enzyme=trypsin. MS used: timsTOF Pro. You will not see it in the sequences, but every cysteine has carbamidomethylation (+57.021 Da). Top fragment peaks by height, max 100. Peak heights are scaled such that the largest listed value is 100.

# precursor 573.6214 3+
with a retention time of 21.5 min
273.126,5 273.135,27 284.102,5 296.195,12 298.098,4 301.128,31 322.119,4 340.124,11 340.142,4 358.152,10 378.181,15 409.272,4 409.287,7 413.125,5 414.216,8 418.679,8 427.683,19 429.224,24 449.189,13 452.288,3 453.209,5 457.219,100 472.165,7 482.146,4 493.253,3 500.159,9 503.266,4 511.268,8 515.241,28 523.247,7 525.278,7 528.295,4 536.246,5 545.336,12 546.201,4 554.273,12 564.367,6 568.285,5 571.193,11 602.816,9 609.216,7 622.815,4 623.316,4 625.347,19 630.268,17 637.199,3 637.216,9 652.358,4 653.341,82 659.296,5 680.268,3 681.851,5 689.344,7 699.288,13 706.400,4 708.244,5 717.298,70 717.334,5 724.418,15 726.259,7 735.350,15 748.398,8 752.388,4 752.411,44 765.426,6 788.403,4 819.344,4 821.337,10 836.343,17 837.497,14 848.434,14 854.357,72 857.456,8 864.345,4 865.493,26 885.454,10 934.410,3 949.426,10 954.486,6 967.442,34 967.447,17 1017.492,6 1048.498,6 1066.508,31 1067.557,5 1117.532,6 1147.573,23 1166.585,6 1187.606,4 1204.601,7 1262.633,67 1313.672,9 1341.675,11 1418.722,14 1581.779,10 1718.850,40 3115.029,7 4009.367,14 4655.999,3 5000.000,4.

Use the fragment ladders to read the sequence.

The precursor ion (m/z 573.6214, charge 3+) has a neutral mass of 1717.842 Da.

We read the y series from the C-terminus, starting from water plus a proton (19.018):
y? 378.181: +359.163 = a gap that this step does not resolve
y? 515.241: +137.060 = H
y? 630.268: +115.027 = D
y? 717.298: +87.030 = S
y? 854.357: +137.059 = H
y? 967.442: +113.085 = L/I
y? 1066.508: +99.066 = V
y? 1262.633: +196.125 = possibly P + V (order not shown)
y? 1418.722: +156.089 = possibly R, or G + V (order not shown)
y? 1581.779: +163.057 = Y
Difference between MH+ and the last y ion: 137.07 = H

Reading the b ions from the N-terminus, with a proton (1.007) as the start:
b2 301.128: +300.121 = possibly H + Y, or N + W (order not shown)
b3 358.152: +57.024 = G
b4 457.219: +99.067 = V
b5 554.273: +97.054 = P
b6 653.341: +99.068 = V
b7 752.411: +99.070 = V
b8 865.493: +113.082 = L/I
b? 1204.601: +339.108 = a gap that this step does not resolve
b? 1341.675: +137.074 = H
Spacing between the final b ion and MH+ minus water: 359.16 = a gap that this step does not resolve

The steps fix HYGVPVVLHSDH[359.163], where a mass stands for residues that they leave open. Mass does not tell L from I, so L stands for either.

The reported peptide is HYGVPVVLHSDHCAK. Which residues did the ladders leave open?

359.163 = C(cam)AK (calculated 359.163)
The peptide's calculated mass is 1717.836 Da.

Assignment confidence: 99%
Peak assignments:
- 378.18: y3
- 515.24: y4
- 630.27: y5
- 717.30: y6
- 854.36: y7
- 427.68: y7 2+
- 967.44: y8
- 1066.51: y9
- 1262.63: y11
- 1418.72: y13
- 1581.78: y14
- 301.13: b2
- 358.15: b3
- 457.22: b4
- 554.27: b5
- 653.34: b6
- 752.41: b7
- 865.49: b8
- 1204.60: b11
- 602.82: b11 2+
- 1341.68: b12
- 699.29: y6-H2O
- 836.34: y7-H2O
- 418.68: y7-H2O 2+
- 949.43: y8-H2O
- 1048.50: y9-H2O
- 1147.57: y10-H2O
- 622.82: y11-H2O 2+
- 340.14: b3-H2O
- 273.14: a2
- 429.22: a4
- 625.35: a6
- 724.42: a7
- 837.50: a8
- 1313.67: a12
- 1718.85: prec
- 296.20: internal-VPV
- 298.10: internal-HC
- 340.12: internal-HSD
- 413.13: internal-DHC
- 453.21: internal-LHSD
- 500.16: internal-SDHC
- 623.32: y11-H2O 2+ isotope